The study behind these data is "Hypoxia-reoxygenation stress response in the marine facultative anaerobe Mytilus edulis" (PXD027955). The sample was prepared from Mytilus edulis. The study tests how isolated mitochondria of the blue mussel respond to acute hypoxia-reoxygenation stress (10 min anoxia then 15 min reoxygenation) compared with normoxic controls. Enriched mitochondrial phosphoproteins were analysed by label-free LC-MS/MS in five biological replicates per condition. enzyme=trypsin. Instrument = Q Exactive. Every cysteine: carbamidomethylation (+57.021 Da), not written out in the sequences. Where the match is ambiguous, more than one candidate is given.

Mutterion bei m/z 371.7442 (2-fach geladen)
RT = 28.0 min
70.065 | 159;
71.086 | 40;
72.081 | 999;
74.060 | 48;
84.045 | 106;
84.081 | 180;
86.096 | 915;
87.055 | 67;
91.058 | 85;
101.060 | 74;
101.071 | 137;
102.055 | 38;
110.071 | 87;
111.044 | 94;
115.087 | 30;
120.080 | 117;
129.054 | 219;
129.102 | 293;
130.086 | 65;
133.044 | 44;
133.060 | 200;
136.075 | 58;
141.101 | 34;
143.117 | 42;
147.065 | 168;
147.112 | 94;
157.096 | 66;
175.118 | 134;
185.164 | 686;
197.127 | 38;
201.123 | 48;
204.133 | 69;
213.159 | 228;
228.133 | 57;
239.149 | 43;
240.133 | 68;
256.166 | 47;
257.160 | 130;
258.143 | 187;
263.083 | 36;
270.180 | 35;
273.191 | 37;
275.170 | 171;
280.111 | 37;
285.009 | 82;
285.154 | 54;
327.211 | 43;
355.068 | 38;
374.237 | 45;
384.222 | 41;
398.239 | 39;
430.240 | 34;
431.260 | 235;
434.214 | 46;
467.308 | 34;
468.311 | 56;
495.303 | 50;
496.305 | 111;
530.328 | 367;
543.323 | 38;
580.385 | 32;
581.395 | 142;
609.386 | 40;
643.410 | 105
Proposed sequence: VLVGVQK [near certain]
Theoretical neutral mass: 741.4749 Da
Intensity explained: 65%
Protein: V-type proton ATPase subunit a (MEDL_43983, A0A8S3TBN6)
Residues: 283-289
Observed mass: 741.474 Da
Residues whose order the peaks leave open: none
Peak annotations: 147.11 -> y(1); 275.17 -> y(2); 374.24 -> y(3); 431.26 -> y(4); 530.33 -> y(5); 643.41 -> y(6); 213.16 -> b(2); 468.31 -> b(5); 129.10 -> y(1)-H2O; 130.09 -> y(1)-NH3; 257.16 -> y(2)-H2O; 258.14 -> y(2)-NH3; 185.16 -> a(2); 157.10 -> internal VG; 228.13 -> internal VQ; 256.17 -> internal VGV; 270.18 -> internal LVG; 285.15 -> internal GVQ; 384.22 -> internal VGVQ; 72.08 -> V immonium; 84.05 -> Q-NH3 immonium; 84.08 -> K-NH3 immonium; 86.10 -> L/I immonium; 101.07 -> Q immonium